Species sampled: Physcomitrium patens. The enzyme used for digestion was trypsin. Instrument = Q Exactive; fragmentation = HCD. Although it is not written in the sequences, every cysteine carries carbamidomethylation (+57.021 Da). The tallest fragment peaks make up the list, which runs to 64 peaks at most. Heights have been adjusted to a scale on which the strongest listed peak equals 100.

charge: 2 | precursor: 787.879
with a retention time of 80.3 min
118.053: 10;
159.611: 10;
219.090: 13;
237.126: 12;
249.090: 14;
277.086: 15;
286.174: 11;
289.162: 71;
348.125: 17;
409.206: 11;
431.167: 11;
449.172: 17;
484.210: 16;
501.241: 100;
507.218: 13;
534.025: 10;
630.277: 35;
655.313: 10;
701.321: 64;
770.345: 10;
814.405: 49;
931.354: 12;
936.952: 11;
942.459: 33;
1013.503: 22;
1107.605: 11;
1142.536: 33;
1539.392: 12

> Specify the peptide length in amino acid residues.
The peptide is 14 residues long.

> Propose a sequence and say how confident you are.
IATM(+15.99)EAQLAEPDNR
Estimated confidence: 99%

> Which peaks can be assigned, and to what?
| m/z | ion |
|---|---|
| 289.162 | y2 +NR |
| 501.241 | y4 +PD |
| 630.277 | y5 +E |
| 701.321 | y6 +A |
| 814.405 | y7 +L |
| 942.459 | y8 +Q |
| 1013.503 | y9 +A |
| 1142.536 | y10 +E |
| 286.174 | b3 +IAT |
| 484.210 | y4-NH3 |
| 249.090 | int(TM(+15.99)) |
| 277.086 | int(M(+15.99)E) |
| 449.172 | int(ATM(+15.99)E) |

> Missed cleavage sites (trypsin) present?
None present.

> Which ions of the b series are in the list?
b3.

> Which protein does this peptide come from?
TCHQD class glutathione S-transferase (LOC112290949, A0A7I4ANA2), residues 210 to 223; the same sequence is also encoded elsewhere (other genes: 1).